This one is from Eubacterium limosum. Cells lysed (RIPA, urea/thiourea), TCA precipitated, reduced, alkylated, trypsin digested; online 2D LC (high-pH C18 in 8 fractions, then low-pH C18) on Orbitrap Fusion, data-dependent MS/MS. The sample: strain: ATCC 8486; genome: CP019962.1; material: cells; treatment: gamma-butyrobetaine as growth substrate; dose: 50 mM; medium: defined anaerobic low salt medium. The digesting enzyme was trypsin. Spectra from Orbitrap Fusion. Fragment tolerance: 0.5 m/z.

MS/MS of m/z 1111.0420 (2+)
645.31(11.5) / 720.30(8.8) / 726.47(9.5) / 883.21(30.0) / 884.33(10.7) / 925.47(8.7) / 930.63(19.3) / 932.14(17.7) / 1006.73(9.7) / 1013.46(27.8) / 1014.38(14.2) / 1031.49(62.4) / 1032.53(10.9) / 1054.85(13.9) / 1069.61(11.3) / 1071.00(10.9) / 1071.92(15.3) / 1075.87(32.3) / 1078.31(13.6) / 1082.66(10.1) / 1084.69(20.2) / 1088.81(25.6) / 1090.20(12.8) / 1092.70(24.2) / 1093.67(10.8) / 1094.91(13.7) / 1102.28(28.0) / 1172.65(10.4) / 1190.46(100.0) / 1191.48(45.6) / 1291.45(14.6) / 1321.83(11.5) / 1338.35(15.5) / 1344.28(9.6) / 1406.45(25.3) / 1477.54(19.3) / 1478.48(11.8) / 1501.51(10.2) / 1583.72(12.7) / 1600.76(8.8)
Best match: SLTILDTADTPPIYVEDDDK (very likely)
Modifications: none | Molecular formula: C97H153N21O38 | Precursor error: +0.4 ppm | Share of listed intensity explained: 51% | Cleavages seen: 7 of 19 | Species: Eubacterium limosum | Observed mass: 2220.069 Da | Order taken from the database: S1-T7, P11-I13, E16-K20
Peak labels: 1190.46 y10 | 1031.49 b10 | 1191.48 y10 isotope | 883.21 y7 | 1013.46 b10-H2O | 1406.45 y12 | 1477.54 y13 | 1291.45 y11 | 1014.38 b10-H2O isotope | 1478.48 y13 isotope | 1032.53 b10 isotope | 884.33 y7 isotope | 1501.51 b14 | 1600.76 b15 | 720.30 y6